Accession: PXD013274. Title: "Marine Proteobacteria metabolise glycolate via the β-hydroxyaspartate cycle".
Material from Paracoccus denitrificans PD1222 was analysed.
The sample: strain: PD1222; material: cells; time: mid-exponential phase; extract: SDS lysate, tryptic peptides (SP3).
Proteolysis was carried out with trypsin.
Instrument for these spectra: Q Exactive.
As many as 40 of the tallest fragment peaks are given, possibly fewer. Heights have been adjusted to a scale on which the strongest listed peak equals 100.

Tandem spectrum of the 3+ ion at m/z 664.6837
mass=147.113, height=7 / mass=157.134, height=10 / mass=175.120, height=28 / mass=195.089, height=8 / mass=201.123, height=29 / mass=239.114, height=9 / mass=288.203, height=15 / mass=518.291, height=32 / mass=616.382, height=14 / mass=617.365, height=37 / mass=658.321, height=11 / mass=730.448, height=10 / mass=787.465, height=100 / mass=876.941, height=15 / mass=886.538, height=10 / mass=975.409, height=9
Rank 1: FEENTDGISLVGLVTELR
Certainty: 0.90
Modifications: none
Calculated monoisotopic mass: 1991.0211 Da
Mass error: +4.1 ppm
Share of listed intensity explained: 78%
Bonds covered: 7 of 17
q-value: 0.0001
Organism: Paracoccus denitrificans
Neutral mass: 1991.029 Da
Residues whose order the peaks leave open: F1-L10, T15-E16
Fragment matches:
175.120 y1 +R
288.203 y2 +L
518.291 y4 +TE
617.365 y5 +V
730.448 y6 +L
787.465 y7 +G
886.538 y8 +V
975.409 b9-H2O
201.123 int IS